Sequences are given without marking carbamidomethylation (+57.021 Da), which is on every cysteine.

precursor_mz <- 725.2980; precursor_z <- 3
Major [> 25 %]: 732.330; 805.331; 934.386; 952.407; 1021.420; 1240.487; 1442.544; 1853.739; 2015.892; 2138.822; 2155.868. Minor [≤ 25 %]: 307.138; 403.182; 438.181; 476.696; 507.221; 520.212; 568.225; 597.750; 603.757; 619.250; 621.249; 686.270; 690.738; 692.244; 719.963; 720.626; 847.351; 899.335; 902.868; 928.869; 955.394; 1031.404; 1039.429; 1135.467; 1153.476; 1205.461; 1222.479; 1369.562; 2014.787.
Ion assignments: 307.138 -> y2+ | 507.221 -> y4+ | 732.330 -> y6+ | 847.351 -> y7+ | 934.386 -> y8+ | 1021.420 -> y9+ | 1135.467 -> y10+ | 568.225 -> y10++ | 1222.479 -> y11+ | 1369.562 -> y12+ | 692.244 -> b5+ | 805.331 -> b6+ | 952.407 -> b7+ | 476.696 -> b7++ | 1039.429 -> b8+ | 520.212 -> b8++ | 1153.476 -> b9+ | 1240.487 -> b10+ | 1442.544 -> b12+ | 1205.461 -> y11-NH3+
Matches:
* RDECMLFSNSSDPQAECK [near certain]
Modified residues: only the fixed ones
Chemical formula: C86H136N26O34S3
Calculated mass: 2172.8874 Da
Share of listed intensity explained: 57%
Bond coverage: 10 of 17
Source protein: Cytochrome c oxidase copper chaperone (PDIGIT_LOCUS4586, A0A9W4UAS4)
Position in protein: 80-97
Precursor neutral mass: 2172.872 Da
Order not shown by the fragments: R1-M5, P13-Q14, A15-E16, C17-K18

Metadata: Sampled organism(s): Periconia digitata. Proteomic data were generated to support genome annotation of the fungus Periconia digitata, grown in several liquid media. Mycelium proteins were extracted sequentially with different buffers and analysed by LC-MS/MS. The proteins underwent trypsin digestion. The instrument was timsTOF Pro.